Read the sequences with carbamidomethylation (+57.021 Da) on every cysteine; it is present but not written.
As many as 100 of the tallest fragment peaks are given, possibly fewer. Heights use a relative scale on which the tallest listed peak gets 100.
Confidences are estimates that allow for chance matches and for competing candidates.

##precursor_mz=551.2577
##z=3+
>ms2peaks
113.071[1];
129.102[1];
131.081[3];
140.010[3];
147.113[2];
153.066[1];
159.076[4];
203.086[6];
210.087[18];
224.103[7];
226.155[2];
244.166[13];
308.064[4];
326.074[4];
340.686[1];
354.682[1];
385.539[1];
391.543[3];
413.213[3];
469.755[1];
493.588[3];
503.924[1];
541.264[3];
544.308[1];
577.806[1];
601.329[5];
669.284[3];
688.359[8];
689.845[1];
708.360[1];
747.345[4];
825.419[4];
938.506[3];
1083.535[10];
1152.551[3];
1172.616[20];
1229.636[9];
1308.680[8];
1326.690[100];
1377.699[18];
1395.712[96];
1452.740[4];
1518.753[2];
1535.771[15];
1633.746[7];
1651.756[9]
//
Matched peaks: [(147.113, "y1+ +K"), (244.166, "y2+ +P"), (544.308, "y6+"), (601.329, "y7+ +G"), (688.359, "y8+ +S"), (825.419, "y9+ +H"), (413.213, "y9++"), (938.506, "y10+ +L"), (469.755, "y10++"), (1172.616, "y12+ +PH"), (1229.636, "y13+ +G"), (1326.690, "y14+ +P"), (747.345, "y15++ +S(ph)"), (159.076, "b2+ +GT"), (326.074, "b3+ +S(ph)"), (669.284, "b14++"), (129.102, "y1-H2O+"), (226.155, "y2-H2O+"), (577.806, "y12-H2O++"), (1308.680, "y14-H2O+"), (1395.712, "y15-H3PO4+"), (308.064, "b3-H2O+"), (131.081, "a2+"), (1651.756, "precursor+")]
Best hit: GTS(ph)PGPHLHSGSAAAPK [confident, 99%]
Formula: C67H107N22O25P; Backbone bonds with an ion: 12 of 16; Neutral mass: 1650.751 Da; Order taken from the database: G1-T2, P6-H7, S12-A14

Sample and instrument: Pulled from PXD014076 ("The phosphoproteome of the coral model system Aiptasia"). The specimen is from Exaiptasia diaphana. Conditions of this sample: material: whole anemones; extract: TiO2 phosphopeptide enrichment after high pH fractionation. The protease used was trypsin. Multiply charged fragments may be listed at their singly charged m/z, since the data were charge-deconvoluted.